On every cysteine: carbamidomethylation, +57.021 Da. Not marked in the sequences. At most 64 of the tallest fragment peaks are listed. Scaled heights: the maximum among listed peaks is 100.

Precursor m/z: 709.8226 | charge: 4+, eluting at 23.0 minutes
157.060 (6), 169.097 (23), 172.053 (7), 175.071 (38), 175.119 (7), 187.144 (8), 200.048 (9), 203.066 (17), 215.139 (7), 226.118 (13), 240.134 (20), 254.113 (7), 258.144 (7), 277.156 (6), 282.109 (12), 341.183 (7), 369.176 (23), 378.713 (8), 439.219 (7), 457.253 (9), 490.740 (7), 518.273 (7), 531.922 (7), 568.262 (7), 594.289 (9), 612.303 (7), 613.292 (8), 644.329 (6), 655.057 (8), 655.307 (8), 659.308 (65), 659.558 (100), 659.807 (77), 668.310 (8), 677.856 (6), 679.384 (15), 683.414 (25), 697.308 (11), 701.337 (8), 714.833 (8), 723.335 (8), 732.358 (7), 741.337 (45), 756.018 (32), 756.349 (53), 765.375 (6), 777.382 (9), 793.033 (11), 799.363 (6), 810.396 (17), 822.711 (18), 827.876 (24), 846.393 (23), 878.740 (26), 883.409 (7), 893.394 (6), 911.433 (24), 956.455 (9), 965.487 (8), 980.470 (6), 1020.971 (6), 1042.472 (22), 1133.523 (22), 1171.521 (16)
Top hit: DSPAAEPQEKEPEEKEMTLEEYEK 99%
Elemental formula: C120H186N28O49S
Calculated mass: 2835.2644 Da
Matched intensity: 68%
Backbone bonds with an ion: 15 of 23
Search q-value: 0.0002
Matched peaks: {"y22⁴⁺+i": 659.558, "y22⁴⁺+2i": 659.807, "y22⁴⁺": 659.308, "y18³⁺+i": 756.349, "a2": 175.071, "y18³⁺": 756.018, "y22³⁺": 878.740, "y7": 911.433, "y13²⁺": 827.876, "internal PAAE": 369.176, "y21³⁺": 846.393, "y18²⁺": 1133.523, "y8": 1042.472, "internal PAA": 240.134, "y20³⁺": 822.711, "b2": 203.066, "y6": 810.396, "y9": 1171.521, "b3-H2O": 282.109, "y5": 697.308, "internal PAAEPQ": 594.289, "y15²⁺": 956.455, "y11²⁺": 714.833, "y14-H2O²⁺": 883.409, "internal PQEKE": 612.303, "y4": 568.262, "y3": 439.219, "y2-H2O": 258.144, "y16²⁺": 1020.971}

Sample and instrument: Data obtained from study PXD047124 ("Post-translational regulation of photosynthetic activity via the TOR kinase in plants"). Source species: Nicotiana benthamiana. Experimental condition: material: leaf. Digestion protease: trypsin. The instrument was Q Exactive, and the fragmentation method was HCD.